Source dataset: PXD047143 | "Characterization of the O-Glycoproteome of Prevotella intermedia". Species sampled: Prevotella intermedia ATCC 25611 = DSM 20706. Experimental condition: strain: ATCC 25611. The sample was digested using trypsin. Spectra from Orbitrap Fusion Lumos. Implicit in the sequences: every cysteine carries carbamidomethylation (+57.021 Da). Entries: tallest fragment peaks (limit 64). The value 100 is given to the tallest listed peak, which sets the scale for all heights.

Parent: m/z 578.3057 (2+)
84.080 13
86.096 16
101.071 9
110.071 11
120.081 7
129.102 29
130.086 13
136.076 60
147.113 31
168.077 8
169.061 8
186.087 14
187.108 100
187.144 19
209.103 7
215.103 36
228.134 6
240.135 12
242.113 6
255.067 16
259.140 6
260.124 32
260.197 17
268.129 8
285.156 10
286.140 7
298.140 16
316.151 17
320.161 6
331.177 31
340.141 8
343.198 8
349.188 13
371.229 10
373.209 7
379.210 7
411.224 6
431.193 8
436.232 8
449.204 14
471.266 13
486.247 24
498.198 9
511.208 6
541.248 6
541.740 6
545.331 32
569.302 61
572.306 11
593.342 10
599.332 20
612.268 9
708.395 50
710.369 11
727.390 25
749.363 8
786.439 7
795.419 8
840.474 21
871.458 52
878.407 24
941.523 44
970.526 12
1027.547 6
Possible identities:
- QGVYYK[+27.9949]EIK | fairly high, 90%
Mods: formylation on K6; Elemental formula: C54H82N12O16; Error: -0.3 ppm; Share of listed intensity explained: 48%; Cleavages seen: 7 of 8; Observed mass: 1154.597 Da; Order not fixed by the main ion series: K6-E7
Fragment annotation: 84.080 imm K-NH3, 86.096 imm L/I, 101.071 a1, 129.102 y1-H2O, 130.086 y1-NH3, 136.076 imm Y, 147.113 y1, 168.077 b2-H2O, 169.061 b2-NH3, 186.087 b2, 260.197 y2, 268.129 b3-NH3, 285.156 b3, 286.140 int. K[+27.9949]E, 320.161 int. YK[+27.9949], 371.229 y3-H2O, 431.193 b4-NH3, 436.232 y6++, 449.204 int. YK[+27.9949]E, 545.331 y4, 569.302 p-H2O++, 612.268 int. YYK[+27.9949]E, 708.395 y5, 749.363 b6-H2O, 871.458 y6, 878.407 b7-H2O, 970.526 y7, 1027.547 y8